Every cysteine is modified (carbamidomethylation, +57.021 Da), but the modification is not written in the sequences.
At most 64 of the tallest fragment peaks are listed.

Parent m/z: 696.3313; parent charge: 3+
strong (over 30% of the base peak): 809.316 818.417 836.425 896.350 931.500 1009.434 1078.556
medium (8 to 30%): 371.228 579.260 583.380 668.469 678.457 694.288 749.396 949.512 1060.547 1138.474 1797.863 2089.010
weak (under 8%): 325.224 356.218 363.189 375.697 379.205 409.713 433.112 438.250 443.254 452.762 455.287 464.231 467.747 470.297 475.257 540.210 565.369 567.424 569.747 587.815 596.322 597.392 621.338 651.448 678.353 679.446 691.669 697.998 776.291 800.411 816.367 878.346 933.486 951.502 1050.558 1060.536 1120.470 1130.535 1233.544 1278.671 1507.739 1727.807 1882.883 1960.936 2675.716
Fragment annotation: {"363.189": "y3", "464.231": "y4", "579.260": "y5", "694.288": "y6", "809.316": "y7", "896.350": "y8", "1009.434": "y9", "1138.474": "y10", "569.747": "y10++", "379.205": "b3", "621.338": "b5", "678.353": "b6", "749.396": "b7", "836.425": "b8", "949.512": "b9", "475.257": "b9++", "1078.556": "b10", "596.322": "b11++", "1278.671": "b12", "878.346": "y8-H2O", "1120.470": "y10-H2O", "1233.544": "y11-H2O", "818.417": "b8-H2O", "409.713": "b8-H2O++", "931.500": "b9-H2O", "1060.547": "b10-H2O", "587.815": "b11-NH3++", "1050.558": "a10", "356.218": "int(LEL)"}
Peptide: QLHLEGASLELSDDDTESK, fairly confident
PTMs: none
Molecular formula: C86H139N23O37
Calculated mass: 2085.9702 Da
Explained intensity: 71%
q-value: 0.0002
Organism: Homo sapiens
Observed mass: 2085.972 Da

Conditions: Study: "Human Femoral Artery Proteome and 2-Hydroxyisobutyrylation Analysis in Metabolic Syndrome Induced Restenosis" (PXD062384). The sample was sourced from Homo sapiens. The digest was prepared with trypsin. The mass spectrometer was timsTOF Pro. Fragment peaks have been charge-reduced to 1+ wherever their charge could be determined.